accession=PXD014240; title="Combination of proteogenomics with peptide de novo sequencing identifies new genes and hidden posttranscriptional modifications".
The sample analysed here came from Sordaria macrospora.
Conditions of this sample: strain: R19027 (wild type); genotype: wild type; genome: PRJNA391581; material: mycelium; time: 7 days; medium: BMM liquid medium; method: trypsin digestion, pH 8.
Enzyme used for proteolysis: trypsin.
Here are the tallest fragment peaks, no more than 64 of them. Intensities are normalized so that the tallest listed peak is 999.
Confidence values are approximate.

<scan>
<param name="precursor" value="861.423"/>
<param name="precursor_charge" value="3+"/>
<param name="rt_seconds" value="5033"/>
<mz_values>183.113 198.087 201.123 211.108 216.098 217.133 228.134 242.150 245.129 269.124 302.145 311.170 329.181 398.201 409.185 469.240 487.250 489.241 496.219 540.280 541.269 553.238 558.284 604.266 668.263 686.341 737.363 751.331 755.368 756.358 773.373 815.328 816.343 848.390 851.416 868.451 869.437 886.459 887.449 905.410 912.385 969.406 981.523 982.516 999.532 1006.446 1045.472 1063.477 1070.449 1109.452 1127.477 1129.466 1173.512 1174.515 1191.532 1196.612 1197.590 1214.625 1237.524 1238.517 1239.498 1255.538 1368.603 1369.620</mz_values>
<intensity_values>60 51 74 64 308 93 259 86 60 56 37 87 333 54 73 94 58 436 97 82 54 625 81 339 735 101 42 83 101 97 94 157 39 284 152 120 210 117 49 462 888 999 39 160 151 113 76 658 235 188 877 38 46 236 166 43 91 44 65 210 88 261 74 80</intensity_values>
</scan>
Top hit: LNTSAAQSLLSQLQGTGPFN[Deamidated]GSSM[Oxidation]R - 0.99
Organism: Sordaria macrospora | Observed mass: 2581.247 Da | Order not shown by the fragments: L1-N2, S4-A5, S11-Q12, S23-R25
Assignments: internal SL-H2O = 183.113, internal NT-H2O = 198.087, internal SL = 201.123, b2-NH3+ = 211.108, internal NT = 216.098, internal PF-CO = 217.133, b2+ = 228.134, internal QL = 242.150, internal PF = 245.129, b3-H2O+ = 311.170, b3+ = 329.181, b4-H2O+ = 398.201, y3+ = 409.185, b5-H2O+ = 469.240, b5+ = 487.250, y5-CH4SO+ = 489.241, y4+ = 496.219, b6-H2O+ = 540.280, b6-NH3+ = 541.269, y5+ = 553.238, b6+ = 558.284, y6-CH4SO+ = 604.266, y6+ = 668.263, b7+ = 686.341, y7-CH4SO+ = 751.331, b8-H2O+ = 755.368, b8-NH3+ = 756.358, b8+ = 773.373, y7+ = 815.328, y8-CH4SO+ = 848.390, b9-H2O+ = 868.451, b9-NH3+ = 869.437, b9+ = 886.459, y9-CH4SO+ = 905.410, y8+ = 912.385, y9+ = 969.406, b10-H2O+ = 981.523, b10-NH3+ = 982.516, b10+ = 999.532, y11-CH4SO+ = 1063.477, y10+ = 1070.449, y11-H2O+ = 1109.452, y11+ = 1127.477, y12-CH4SO+ = 1191.532, b12-H2O+ = 1196.612, b12-NH3+ = 1197.590, b12+ = 1214.625, y12-H2O+ = 1237.524, y12-NH3+ = 1238.517, y12+ = 1255.538, y13+ = 1368.603